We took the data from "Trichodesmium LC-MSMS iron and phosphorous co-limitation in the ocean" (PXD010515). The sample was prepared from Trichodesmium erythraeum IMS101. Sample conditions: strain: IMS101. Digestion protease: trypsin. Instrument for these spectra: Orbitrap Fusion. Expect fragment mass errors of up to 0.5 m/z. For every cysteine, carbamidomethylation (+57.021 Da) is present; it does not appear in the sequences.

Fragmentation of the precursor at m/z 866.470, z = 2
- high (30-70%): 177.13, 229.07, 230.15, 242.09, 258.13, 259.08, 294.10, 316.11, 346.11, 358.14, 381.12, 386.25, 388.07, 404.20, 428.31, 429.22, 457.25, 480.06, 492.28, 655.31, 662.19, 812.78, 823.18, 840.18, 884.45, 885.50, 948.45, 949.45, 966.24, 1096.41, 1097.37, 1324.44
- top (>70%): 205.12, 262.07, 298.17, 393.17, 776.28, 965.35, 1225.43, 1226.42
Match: VSELQNITQQVVVM(+15.99)K
Match confidence: 99%
Modified residues: oxidation on M14; Theoretical neutral mass: 1730.9237 Da; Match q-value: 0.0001; Species: Trichodesmium erythraeum; Measured neutral mass: 1730.925 Da; Order taken from the database: V1-E3, L4-I7, T8-V11, M14-K15
Identified fragments: {"294.10": "y2", "298.17": "b3-H2O", "316.11": "b3", "393.17": "y3", "492.28": "y4", "948.45": "y8", "949.45": "y8 isotope"}